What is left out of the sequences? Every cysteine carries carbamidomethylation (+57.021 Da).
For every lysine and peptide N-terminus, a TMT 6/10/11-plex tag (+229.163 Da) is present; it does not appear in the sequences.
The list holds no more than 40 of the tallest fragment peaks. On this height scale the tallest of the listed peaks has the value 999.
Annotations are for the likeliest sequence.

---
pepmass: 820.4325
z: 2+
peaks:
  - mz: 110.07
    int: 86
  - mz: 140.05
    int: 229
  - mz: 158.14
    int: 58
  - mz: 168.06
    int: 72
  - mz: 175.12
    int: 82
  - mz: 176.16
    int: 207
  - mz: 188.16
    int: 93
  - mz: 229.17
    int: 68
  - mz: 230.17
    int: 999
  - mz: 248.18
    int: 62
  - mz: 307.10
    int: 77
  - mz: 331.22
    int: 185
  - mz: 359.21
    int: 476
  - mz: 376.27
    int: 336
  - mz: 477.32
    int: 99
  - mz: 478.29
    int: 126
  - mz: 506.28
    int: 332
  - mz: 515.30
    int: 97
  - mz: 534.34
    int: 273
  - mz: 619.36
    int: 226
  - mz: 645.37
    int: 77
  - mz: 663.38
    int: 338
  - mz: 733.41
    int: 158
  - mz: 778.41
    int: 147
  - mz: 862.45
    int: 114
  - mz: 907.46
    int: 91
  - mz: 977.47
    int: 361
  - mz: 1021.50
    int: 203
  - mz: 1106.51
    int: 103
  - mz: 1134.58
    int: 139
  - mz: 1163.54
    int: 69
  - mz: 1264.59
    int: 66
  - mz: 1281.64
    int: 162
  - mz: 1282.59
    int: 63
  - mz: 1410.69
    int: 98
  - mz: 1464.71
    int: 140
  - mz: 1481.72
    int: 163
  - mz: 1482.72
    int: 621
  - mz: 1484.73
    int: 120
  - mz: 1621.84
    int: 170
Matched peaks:
| m/z | ion |
|---|---|
| 376.27 | y1 +K |
| 477.32 | y2 +T |
| 534.34 | y3 +G |
| 663.38 | y4 +E |
| 778.41 | y5 +D |
| 907.46 | y6 +E |
| 1021.50 | y7 +N |
| 1134.58 | y8 +L |
| 1281.64 | y9 +F |
| 359.21 | b1 +E |
| 506.28 | b2 +F |
| 619.36 | b3 +L |
| 733.41 | b4 +N |
| 862.45 | b5 +E |
| 977.47 | b6 +D |
| 1106.51 | b7 +E |
| 1163.54 | b8 +G |
| 1264.59 | b9 +T |
| 645.37 | y4-H2O |
| 331.22 | a1 |
| 478.29 | a2 |
| 230.17 | intact tag |
Rank 1: EFLNEDEGTK (99%)
PTMs: only the fixed ones | Precursor mass error: -0.1 ppm | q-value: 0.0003 | Source protein: Bifunctional lysine-specific demethylase and histidyl-hydroxylase (NEMVEDRAFT_v1g230798, A7SRW5) | Protein's organism: Nematostella vectensis | Observed mass: 1638.850 Da

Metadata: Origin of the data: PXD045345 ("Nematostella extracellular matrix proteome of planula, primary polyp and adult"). Source species: Nematostella vectensis. The study defines the extracellular matrix proteome (matrisome) of the sea anemone Nematostella vectensis and how it changes across life stages. Decellularized mesoglea from planula larvae (3 dpf), primary polyps (10 dpf) and adults was analysed in biological triplicates by TMT9plex quantitative proteomics with high pH fractionation. Experimental condition: material: decellularized mesoglea (extracellular matrix). The digesting enzyme was trypsin. Tandem mass spectra were obtained on Q Exactive.